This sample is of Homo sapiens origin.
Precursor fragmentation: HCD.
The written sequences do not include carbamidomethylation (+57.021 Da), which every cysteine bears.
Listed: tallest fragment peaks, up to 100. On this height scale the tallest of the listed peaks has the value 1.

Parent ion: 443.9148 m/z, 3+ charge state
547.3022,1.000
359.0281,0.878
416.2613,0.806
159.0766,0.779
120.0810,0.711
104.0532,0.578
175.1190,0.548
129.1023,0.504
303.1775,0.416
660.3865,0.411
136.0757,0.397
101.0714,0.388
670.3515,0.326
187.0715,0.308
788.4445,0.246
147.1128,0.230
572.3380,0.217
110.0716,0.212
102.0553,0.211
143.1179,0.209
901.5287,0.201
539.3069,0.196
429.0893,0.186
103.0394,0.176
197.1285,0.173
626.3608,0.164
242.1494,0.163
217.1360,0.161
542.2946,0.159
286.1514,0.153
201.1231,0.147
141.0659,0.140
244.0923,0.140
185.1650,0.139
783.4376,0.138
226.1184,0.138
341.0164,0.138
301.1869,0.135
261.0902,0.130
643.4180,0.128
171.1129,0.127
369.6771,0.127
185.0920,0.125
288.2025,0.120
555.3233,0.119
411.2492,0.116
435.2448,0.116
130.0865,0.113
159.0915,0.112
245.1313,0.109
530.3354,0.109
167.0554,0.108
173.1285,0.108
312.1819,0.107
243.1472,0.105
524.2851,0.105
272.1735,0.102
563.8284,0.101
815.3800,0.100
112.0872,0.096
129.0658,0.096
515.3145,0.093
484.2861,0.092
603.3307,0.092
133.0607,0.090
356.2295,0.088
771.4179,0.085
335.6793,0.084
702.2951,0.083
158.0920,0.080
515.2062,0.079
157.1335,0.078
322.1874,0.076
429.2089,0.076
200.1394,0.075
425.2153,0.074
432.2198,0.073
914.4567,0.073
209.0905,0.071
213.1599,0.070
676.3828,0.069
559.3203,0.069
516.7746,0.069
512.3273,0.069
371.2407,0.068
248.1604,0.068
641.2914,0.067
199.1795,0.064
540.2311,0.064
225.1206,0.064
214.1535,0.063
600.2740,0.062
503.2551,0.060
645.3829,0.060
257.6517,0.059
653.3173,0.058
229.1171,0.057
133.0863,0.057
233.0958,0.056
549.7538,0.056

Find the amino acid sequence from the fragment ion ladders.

The precursor ion at m/z 443.9148 carries charge 3+, so its neutral mass is 1328.723 Da.

Take water plus a proton (19.018) as the start and read the y series from the C-terminus:
y1 175.1190: +156.1012 = R
y2 303.1775: +128.0585 = Q
y3 416.2613: +113.0838 = L/I
y4 547.3022: +131.0409 = M
y5 660.3865: +113.0843 = L/I
y6 788.4445: +128.0580 = Q
y7 901.5287: +113.0842 = L/I
Gap from the last y ion to MH+: 428.20 = an open gap

b series from the N-terminal end, starting value H+ (1.007):
b? 187.0715: +186.0642 = a gap, perhaps W, or A + D, or E + G
b? 429.2089: +242.1374 = a gap, perhaps E + L/I, or K + N
b? 542.2946: +113.0857 = L/I
b? 670.3515: +128.0569 = Q
b? 783.4376: +113.0861 = L/I

Sequence with mass gaps: [186.0642 Da][242.1374 Da]LQLMLQR. Any L could be I.

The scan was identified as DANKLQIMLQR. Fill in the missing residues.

Gap 186.0642 -> DA (186.064)
Gap 242.1374 -> NK (242.138)
Whole peptide: calculated 1328.723 Da, measured 1328.723.

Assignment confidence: secure, 98%
Assigned peaks:
ion	m/z
y1+	175.1190
y2+	303.1775
y3+	416.2613
y4+	547.3022
y5+	660.3865
y6+	788.4445
y7+	901.5287
y8++	515.3145
y9++	572.3380
b2+	187.0715
b4+	429.2089
b5+	542.2946
b6+	670.3515
b6++	335.6793
b7+	783.4376
y1-NH3+	158.0920
y2-NH3+	286.1514
y5-NH3++	322.1874
y6-NH3+	771.4179
y9-NH3++	563.8284
b5-H2O+	524.2851
a2+	159.0766
internal LQ-CO	214.1535
internal IM-CO	217.1360
internal LQ	242.1494
internal NK	243.1472
internal IM	245.1313
internal NKL	356.2295
internal NKLQ	484.2861
immonium Q	101.0714
immonium M	104.0532
immonium R-NH3	112.0872